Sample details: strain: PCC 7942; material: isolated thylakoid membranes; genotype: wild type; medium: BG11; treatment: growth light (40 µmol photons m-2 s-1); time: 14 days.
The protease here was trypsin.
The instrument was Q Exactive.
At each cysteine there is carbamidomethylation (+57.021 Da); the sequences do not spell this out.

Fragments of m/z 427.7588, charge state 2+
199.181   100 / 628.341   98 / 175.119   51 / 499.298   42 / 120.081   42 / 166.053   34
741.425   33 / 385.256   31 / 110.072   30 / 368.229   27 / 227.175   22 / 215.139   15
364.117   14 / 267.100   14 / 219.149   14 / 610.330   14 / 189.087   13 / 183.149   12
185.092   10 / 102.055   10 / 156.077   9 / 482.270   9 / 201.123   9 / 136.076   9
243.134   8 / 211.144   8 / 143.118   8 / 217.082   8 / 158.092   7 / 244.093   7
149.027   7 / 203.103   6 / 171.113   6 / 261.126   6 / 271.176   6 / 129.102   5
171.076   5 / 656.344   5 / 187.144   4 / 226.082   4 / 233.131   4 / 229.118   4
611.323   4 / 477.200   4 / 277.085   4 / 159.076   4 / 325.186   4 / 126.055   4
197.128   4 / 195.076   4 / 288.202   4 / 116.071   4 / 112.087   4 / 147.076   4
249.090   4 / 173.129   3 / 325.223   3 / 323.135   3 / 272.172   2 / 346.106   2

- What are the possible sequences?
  {"LLENPLR": 0.99}

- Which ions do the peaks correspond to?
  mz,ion
175.119,y1
288.202,y2
385.256,y3
499.298,y4
628.341,y5
741.425,y6
227.175,b2
158.092,y1-NH3
271.176,y2-NH3
368.229,y3-NH3
482.270,y4-NH3
610.330,y5-H2O
199.181,a2
183.149,internal-PL-CO
211.144,internal-PL
215.139,internal-LE-CO
226.082,internal-EN-H2O
243.134,internal-LE
244.093,internal-EN
325.186,internal-NPL
102.055,Imm-E
112.087,Imm-R-NH3

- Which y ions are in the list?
  y1, y2, y3, y4, y5 and y6.